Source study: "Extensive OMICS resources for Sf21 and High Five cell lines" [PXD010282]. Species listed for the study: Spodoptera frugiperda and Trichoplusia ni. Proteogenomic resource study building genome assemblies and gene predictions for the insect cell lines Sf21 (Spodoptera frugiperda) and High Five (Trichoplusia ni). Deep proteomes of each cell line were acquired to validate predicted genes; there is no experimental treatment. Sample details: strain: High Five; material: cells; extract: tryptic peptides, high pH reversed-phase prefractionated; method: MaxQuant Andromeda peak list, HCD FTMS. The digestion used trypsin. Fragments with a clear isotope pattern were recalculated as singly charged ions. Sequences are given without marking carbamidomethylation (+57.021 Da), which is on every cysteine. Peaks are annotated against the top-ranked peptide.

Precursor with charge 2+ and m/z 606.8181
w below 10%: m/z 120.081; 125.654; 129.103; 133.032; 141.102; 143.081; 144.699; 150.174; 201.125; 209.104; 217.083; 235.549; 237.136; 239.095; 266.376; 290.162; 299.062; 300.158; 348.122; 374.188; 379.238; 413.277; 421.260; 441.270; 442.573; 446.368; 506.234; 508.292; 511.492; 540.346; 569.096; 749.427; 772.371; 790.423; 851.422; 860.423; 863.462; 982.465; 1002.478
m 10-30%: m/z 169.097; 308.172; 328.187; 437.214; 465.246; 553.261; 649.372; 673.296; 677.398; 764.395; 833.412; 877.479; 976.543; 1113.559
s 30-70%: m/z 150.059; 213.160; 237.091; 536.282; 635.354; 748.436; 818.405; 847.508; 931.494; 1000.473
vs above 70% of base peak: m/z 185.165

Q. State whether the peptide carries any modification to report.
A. No.

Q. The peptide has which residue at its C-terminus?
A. That is methionine (M).

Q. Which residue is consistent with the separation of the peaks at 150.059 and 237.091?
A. gap=87.032; residue=serine (S); residue mass=87.032

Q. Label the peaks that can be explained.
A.
  150.059 y1 +M
  237.091 y2 +S
  673.296 y6
  772.371 y7 +V
  1000.473 y9 +DI
  1113.559 y10 +L
  213.160 b2 +VL
  328.187 b3 +D
  441.270 b4 +I
  540.346 b5 +V
  677.398 b6 +H
  748.436 b7 +A
  847.508 b8 +V
  976.543 b9 +E
  348.122 y3-H2O
  982.465 y9-H2O
  185.165 a2
  413.277 a4
  209.104 HA internal
  217.083 ES internal
  237.136 VH internal
  300.158 AVE internal
  308.172 VHA internal
  437.214 HAVE internal
  465.246 DIVH internal

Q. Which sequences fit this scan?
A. VLDIVHAVESM (very strong, 99%)

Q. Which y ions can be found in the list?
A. y1, y2, y6, y7, y9 and y10.

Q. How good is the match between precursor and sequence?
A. Calc. m/z 606.8183, error -0.3 ppm.

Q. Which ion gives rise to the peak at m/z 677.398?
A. The identity of the m/z 677.398 peak is b6: the first 6 residues (VLDIVH), charge 1+.

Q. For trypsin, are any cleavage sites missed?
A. No site was missed.